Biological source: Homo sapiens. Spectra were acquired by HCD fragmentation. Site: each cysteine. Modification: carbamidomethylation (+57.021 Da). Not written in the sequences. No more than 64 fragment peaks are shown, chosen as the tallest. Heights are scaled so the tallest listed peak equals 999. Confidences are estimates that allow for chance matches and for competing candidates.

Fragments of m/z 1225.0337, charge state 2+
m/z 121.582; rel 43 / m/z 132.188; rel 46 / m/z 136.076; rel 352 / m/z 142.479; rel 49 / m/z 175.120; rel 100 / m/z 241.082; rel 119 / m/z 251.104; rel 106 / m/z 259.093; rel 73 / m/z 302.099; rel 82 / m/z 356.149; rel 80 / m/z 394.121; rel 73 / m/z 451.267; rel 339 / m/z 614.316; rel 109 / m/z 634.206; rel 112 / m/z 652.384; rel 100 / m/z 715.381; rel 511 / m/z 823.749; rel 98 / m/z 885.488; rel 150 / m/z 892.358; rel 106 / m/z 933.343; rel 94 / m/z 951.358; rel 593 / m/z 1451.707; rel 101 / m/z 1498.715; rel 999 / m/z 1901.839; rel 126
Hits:
- EEDYDEGLPEEEEGITYYIR (90%)
Mods: none; Molecular formula: C107H153N23O43; Theoretical neutral mass: 2448.0493 Da; Explained intensity: 79%; Source protein: Amyloid-beta A4 precursor protein-binding family A member 2 (APBA2, Q99767); Residues: 83-102; Protein's organism: Homo sapiens; Observed mass: 2448.053 Da; Order not shown by the fragments: D3-L8, P9-E13, G14-I15, T16-Y17, Y18-I19
Matched peaks:
* 175.120 = y1
* 451.267 = y3
* 715.381 = y5
* 885.488 = y7
* 1498.715 = y12
* 259.093 = b2
* 951.358 = b8
* 241.082 = b2-H2O
* 634.206 = b5-H2O
* 933.343 = b8-H2O
* 302.099 = internal-DEG
* 356.149 = internal-PEE
* 136.076 = Y immonium